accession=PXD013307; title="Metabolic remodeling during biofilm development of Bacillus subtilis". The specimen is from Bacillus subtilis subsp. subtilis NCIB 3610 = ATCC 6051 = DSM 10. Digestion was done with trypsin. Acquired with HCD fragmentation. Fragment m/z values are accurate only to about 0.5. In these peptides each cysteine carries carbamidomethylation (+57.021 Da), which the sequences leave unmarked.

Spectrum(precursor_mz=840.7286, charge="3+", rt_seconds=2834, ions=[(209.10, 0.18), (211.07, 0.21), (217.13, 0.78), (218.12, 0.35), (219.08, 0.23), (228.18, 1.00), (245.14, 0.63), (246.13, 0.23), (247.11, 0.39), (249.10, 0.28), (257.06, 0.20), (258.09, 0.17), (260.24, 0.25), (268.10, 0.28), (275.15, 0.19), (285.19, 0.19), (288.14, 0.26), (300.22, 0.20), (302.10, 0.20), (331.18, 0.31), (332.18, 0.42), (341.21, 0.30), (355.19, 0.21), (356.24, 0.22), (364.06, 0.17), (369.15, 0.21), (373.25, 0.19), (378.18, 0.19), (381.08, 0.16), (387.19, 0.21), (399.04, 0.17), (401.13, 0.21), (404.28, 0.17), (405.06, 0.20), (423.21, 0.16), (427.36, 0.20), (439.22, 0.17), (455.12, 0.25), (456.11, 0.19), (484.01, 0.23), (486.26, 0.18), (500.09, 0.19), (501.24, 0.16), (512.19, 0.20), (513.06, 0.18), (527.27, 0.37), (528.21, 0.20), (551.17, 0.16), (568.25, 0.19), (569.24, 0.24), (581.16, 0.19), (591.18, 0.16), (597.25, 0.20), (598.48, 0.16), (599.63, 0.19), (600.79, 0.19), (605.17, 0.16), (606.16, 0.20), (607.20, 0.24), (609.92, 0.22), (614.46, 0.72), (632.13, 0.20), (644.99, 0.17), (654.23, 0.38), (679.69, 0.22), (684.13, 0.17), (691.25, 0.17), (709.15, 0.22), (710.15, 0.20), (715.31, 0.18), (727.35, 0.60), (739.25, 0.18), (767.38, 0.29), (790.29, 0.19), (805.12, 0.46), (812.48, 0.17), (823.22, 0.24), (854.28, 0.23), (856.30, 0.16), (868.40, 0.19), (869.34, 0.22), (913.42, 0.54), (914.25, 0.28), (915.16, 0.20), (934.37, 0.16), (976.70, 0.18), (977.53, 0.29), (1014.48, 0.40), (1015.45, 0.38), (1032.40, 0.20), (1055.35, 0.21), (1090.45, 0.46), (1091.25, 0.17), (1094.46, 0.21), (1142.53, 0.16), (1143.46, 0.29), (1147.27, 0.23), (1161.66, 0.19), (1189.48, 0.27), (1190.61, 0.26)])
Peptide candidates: {"INLNISSEAHFAECEAETTVER": 0.90}
Molecular formula: C105H166N30O40S
Theoretical neutral mass: 2519.1598 Da
Bond coverage: 9 of 21
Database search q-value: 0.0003
Source protein: Antitoxin EndoAI (ndoAI, P96621)
Taxon: Bacillus subtilis
Assignments:
ion	m/z
b(2)	228.18
y(19)+++	727.35
y(7)	805.12
y(19)++	1090.45
y(13)+++	527.27
b(3)	341.21
b(4)	455.12
y(20)++	1147.27
y(9)	1094.46
b(2)-NH3	211.07
b(5)	568.25
y(8)	934.37
y(5)	605.17